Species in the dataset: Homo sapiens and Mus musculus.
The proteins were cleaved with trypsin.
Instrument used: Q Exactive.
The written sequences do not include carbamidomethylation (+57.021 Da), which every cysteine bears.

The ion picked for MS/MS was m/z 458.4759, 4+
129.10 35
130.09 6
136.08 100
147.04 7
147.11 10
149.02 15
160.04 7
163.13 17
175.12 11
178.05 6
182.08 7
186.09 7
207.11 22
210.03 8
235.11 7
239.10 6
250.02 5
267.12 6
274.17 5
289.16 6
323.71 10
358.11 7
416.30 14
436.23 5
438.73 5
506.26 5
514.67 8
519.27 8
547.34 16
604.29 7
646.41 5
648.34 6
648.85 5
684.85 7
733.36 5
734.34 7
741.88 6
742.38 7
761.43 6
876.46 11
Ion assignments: 147.11 is y1 +K, 416.30 is y3 +IR, 547.34 is y4 +M, 274.17 is y4^2, 646.41 is y5 +V, 323.71 is y5^2, 761.43 is y6 +D, 876.46 is y7 +N[+0.9840], 438.73 is y7^2, 684.85 is y11^2, 741.88 is y12^2 +N, 235.11 is b2 +YA, 129.10 is y1-H2O, 130.09 is y1-NH3, 733.36 is y12-NH3^2, 207.11 is a2, 186.09 is internal AN, 136.08 is imm(Y), 742.38 is y12^2 iso1
Call: YANNSNYKN[+0.9840]DVMIRK
Confidence in the match: almost certain
Elemental formula: C78H123N23O26S
Matched intensity: 64%
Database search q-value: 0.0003
Neutral mass: 1829.874 Da